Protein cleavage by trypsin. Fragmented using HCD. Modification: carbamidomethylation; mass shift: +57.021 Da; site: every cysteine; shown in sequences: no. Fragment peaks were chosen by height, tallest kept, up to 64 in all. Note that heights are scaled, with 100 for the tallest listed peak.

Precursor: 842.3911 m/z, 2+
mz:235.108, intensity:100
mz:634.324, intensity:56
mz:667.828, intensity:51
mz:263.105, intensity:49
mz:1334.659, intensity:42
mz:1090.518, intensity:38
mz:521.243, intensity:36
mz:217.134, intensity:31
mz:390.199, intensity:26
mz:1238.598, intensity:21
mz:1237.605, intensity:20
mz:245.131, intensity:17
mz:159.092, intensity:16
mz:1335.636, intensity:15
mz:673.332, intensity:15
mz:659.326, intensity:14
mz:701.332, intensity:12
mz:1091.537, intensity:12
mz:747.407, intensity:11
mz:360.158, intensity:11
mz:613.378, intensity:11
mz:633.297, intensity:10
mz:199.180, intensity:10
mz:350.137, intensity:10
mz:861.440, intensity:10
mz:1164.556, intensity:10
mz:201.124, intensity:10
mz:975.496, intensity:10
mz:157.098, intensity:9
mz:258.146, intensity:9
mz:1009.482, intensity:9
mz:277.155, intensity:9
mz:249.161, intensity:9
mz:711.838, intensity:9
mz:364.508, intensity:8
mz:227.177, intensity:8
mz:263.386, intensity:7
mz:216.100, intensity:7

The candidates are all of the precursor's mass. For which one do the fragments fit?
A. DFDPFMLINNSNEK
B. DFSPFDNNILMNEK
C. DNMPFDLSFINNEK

Answer: B

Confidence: secure, 99%
Peak labels:
mz,ion
235.108,a2
634.324,y5
667.828,y11++
263.105,b2
1334.659,y11
1090.518,y9
521.243,y4
217.134,int. PF-CO
390.199,y3
1238.598,y10 iso1
1237.605,y10
245.131,int. PF
701.332,int. PFDNNI
747.407,y6
360.158,int. PFD
199.180,int. IL-CO
350.137,b3
861.440,y7
975.496,y8
258.146,y2-H2O
227.177,int. IL